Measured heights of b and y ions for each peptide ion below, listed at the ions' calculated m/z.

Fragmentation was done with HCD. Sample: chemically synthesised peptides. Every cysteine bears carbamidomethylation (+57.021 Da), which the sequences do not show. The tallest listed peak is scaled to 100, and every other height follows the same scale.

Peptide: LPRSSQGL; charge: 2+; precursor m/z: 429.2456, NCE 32
peak(132.10, 50.00) = y1
peak(189.12, 46.00) = y2
peak(211.14, 2.00) = b2
peak(271.16, 1.00) = b5^2
peak(367.25, 4.00) = b3
peak(372.70, 2.00) = y7^2
peak(454.28, 4.00) = b4
peak(541.31, 21.00) = b5
peak(647.35, 15.00) = y6
peak(669.37, 49.00) = b6
peak(726.39, 49.00) = b7
peak(744.40, 100.00) = y7

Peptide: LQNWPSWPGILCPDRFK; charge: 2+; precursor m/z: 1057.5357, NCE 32
peak(147.11, 1.00) = y1
peak(242.15, 60.01) = b2
peak(356.19, 68.02) = b3
peak(450.28, 23.00) = y3
peak(542.27, 14.00) = b4
peak(565.31, 1.00) = y4
peak(601.82, 8.00) = y10^2
peak(639.32, 2.00) = b5
peak(662.36, 20.00) = y5
peak(694.86, 4.00) = y11^2
peak(726.36, 2.00) = b6
peak(738.38, 2.00) = y12^2
peak(786.90, 15.00) = y13^2
peak(822.39, 16.00) = y6
peak(879.94, 8.00) = y14^2
peak(912.44, 5.00) = b7
peak(935.48, 14.00) = y7
peak(936.96, 3.00) = y15^2
peak(1048.56, 5.00) = y8
peak(1105.58, 7.00) = y9
peak(1202.64, 100.00) = y10
peak(1388.71, 11.00) = y11
peak(1475.75, 13.00) = y12
peak(1572.80, 91.02) = y13
peak(1758.88, 4.00) = y14
peak(1872.92, 4.00) = y15

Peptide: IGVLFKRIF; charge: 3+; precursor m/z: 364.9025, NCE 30
peak(166.09, 6.00) = y1
peak(171.11, 3.00) = b2
peak(270.18, 17.00) = b3
peak(279.17, 1.00) = y2
peak(282.19, 3.00) = y4^2
peak(329.72, 2.00) = b6^2
peak(355.72, 21.00) = y5^2
peak(407.77, 3.00) = b7^2
peak(412.26, 54.00) = y6^2
peak(435.27, 15.00) = y3
peak(461.80, 8.00) = y7^2
peak(490.31, 52.00) = y8^2
peak(563.37, 64.01) = y4
peak(658.43, 3.00) = b6
peak(710.43, 100.00) = y5
peak(823.52, 64.99) = y6

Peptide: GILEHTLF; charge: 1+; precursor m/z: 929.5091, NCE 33
peak(171.11, 15.00) = b2
peak(284.20, 15.00) = b3
peak(413.24, 11.00) = b4
peak(517.28, 49.00) = y4
peak(550.30, 93.02) = b5
peak(646.32, 13.00) = y5
peak(651.35, 100.00) = b6
peak(764.43, 31.01) = b7

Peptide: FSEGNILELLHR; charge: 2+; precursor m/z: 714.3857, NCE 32
peak(175.12, 24.00) = y1
peak(235.11, 17.00) = b2
peak(312.18, 25.00) = y2
peak(364.15, 3.00) = b3
peak(390.74, 1.00) = y6^2
peak(421.17, 3.00) = b4
peak(425.26, 21.00) = y3
peak(447.28, 2.00) = y7^2
peak(504.30, 2.00) = y8^2
peak(532.81, 8.00) = y9^2
peak(535.21, 7.00) = b5
peak(538.35, 30.00) = y4
peak(597.34, 8.00) = y10^2
peak(640.85, 11.00) = y11^2
peak(648.30, 8.00) = b6
peak(667.39, 49.00) = y5
peak(761.38, 1.00) = b7
peak(780.47, 100.00) = y6
peak(893.56, 28.00) = y7
peak(1003.51, 2.00) = b9
peak(1007.60, 13.00) = y8
peak(1064.62, 33.01) = y9
peak(1193.66, 17.00) = y10
peak(1253.65, 1.00) = b11
peak(1280.70, 7.00) = y11

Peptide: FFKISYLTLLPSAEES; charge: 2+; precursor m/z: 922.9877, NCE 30
peak(106.05, 4.00) = y1
peak(235.09, 7.00) = y2
peak(295.14, 3.00) = b2
peak(364.14, 3.00) = y3
peak(423.24, 4.00) = b3
peak(435.17, 3.00) = y4
peak(522.20, 2.00) = y5
peak(536.32, 11.00) = b4
peak(557.32, 1.00) = b9^2
peak(619.26, 100.00) = y6
peak(623.36, 4.00) = b5
peak(732.34, 17.00) = y7
peak(786.42, 6.00) = b6
peak(899.50, 8.00) = b7
peak(946.47, 1.00) = y9
peak(1000.55, 8.00) = b8
peak(1113.63, 17.00) = b9
peak(1226.72, 18.01) = b10

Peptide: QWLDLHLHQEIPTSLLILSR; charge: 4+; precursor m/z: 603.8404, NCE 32
peak(175.12, 11.00) = y1
peak(244.66, 4.00) = y4^2
peak(262.15, 21.00) = y2
peak(301.21, 3.00) = y5^2
peak(315.15, 5.00) = b2
peak(375.24, 68.99) = y3
peak(434.22, 1.00) = b10^3
peak(471.91, 1.00) = b11^3
peak(488.32, 100.00) = y4
peak(500.31, 5.00) = y9^2
peak(601.40, 70.02) = y5
peak(650.83, 28.00) = b10^2
peak(707.37, 34.01) = b11^2
peak(714.49, 10.00) = y6
peak(793.40, 3.00) = b6
peak(801.52, 16.00) = y7
peak(806.42, 4.00) = b13^2
peak(849.93, 7.00) = b14^2
peak(902.57, 5.00) = y8
peak(906.48, 6.00) = b7
peak(999.62, 9.00) = y9
peak(1043.54, 2.00) = b8
peak(1300.64, 2.00) = b10
peak(1413.73, 8.00) = b11

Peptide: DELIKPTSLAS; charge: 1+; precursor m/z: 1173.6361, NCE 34
peak(177.09, 1.00) = y2
peak(245.08, 64.01) = b2
peak(358.16, 100.00) = b3
peak(471.24, 15.00) = b4
peak(575.30, 22.00) = y6
peak(599.34, 1.00) = b5
peak(696.39, 4.00) = b6
peak(703.40, 21.00) = y7
peak(797.44, 1.00) = b7
peak(816.48, 2.00) = y8
peak(884.47, 1.00) = b8
peak(997.56, 2.00) = b9
peak(1068.59, 2.00) = b10

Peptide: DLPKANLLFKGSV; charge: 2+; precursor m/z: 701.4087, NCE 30
peak(118.09, 2.00) = y1
peak(205.12, 2.00) = y2
peak(229.12, 6.00) = b2
peak(262.14, 2.00) = y3
peak(326.17, 1.00) = b3
peak(390.23, 22.00) = y4
peak(433.26, 1.00) = b8^2
peak(525.30, 5.00) = b5
peak(537.30, 14.00) = y5
peak(538.83, 5.00) = y10^2
peak(587.35, 100.00) = y11^2
peak(599.35, 7.00) = b11^2
peak(639.35, 3.00) = b6
peak(642.87, 7.00) = b12^2
peak(643.90, 10.00) = y12^2
peak(650.39, 7.00) = y6
peak(752.43, 6.00) = b7
peak(763.47, 3.00) = y7
peak(865.51, 5.00) = b8
peak(877.51, 6.00) = y8
peak(948.55, 13.00) = y9
peak(1012.58, 6.00) = b9
peak(1076.65, 5.00) = y10
peak(1173.70, 8.00) = y11

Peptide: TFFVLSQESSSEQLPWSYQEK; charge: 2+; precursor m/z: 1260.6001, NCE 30
peak(249.12, 18.99) = b2
peak(276.16, 2.00) = y2
peak(396.19, 40.99) = b3
peak(404.21, 8.00) = y3
peak(495.26, 16.00) = b4
peak(567.28, 13.00) = y4
peak(608.34, 6.00) = b5
peak(654.31, 24.00) = y5
peak(840.39, 7.00) = y6
peak(937.44, 100.00) = y7
peak(952.48, 9.00) = b8
peak(1050.53, 11.00) = y8
peak(1178.58, 6.00) = y9
peak(1307.63, 3.00) = y10
peak(1481.69, 3.00) = y12
peak(1568.72, 3.00) = y13

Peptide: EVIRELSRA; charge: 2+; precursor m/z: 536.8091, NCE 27
peak(229.12, 13.00) = b2
peak(333.19, 9.00) = y3
peak(366.21, 7.00) = y6^2
peak(414.23, 18.01) = b7^2
peak(422.75, 11.00) = y7^2
peak(446.27, 33.01) = y4
peak(472.29, 89.01) = y8^2
peak(492.29, 100.00) = b8^2
peak(498.30, 10.00) = b4
peak(575.31, 32.01) = y5
peak(627.35, 22.00) = b5
peak(740.43, 18.01) = b6
peak(827.46, 43.99) = b7

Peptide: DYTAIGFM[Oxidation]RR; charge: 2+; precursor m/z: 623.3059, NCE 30
peak(175.12, 36.35) = y1
peak(279.10, 18.18) = b2
peak(380.15, 18.18) = b3
peak(451.18, 18.18) = b4
peak(565.79, 100.00) = y9^2

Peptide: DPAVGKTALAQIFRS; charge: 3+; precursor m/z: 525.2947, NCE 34
peak(106.05, 26.00) = y1
peak(213.09, 56.98) = b2
peak(262.15, 14.00) = y2
peak(284.12, 100.00) = b3
peak(361.20, 3.00) = y6^2
peak(370.70, 5.00) = b8^2
peak(383.19, 27.00) = b4
peak(409.22, 56.98) = y3
peak(462.76, 5.00) = b10^2
peak(522.30, 74.02) = y4
peak(567.84, 12.00) = y10^2
peak(596.35, 64.01) = y11^2
peak(645.88, 38.99) = y12^2
peak(650.36, 79.98) = y5
peak(669.36, 5.00) = b7
peak(681.40, 58.01) = y13^2
peak(721.40, 85.01) = y6
peak(729.92, 4.00) = y14^2
peak(740.39, 22.00) = b8
peak(834.48, 23.00) = y7
peak(853.48, 9.00) = b9
peak(905.52, 22.00) = y8
peak(1006.57, 30.00) = y9

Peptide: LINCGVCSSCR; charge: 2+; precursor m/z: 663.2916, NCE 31
peak(175.12, 9.00) = y1
peak(227.18, 30.00) = b2
peak(335.15, 5.00) = y2
peak(341.22, 13.00) = b3
peak(422.18, 11.00) = y3
peak(493.19, 15.00) = y8^2
peak(501.25, 3.00) = b4
peak(509.21, 21.00) = y4
peak(550.21, 17.00) = y9^2
peak(558.27, 2.00) = b5
peak(669.24, 77.98) = y5
peak(768.31, 18.99) = y6
peak(825.33, 79.00) = y7
peak(985.36, 46.00) = y8
peak(1099.41, 100.00) = y9
peak(1212.49, 3.00) = y10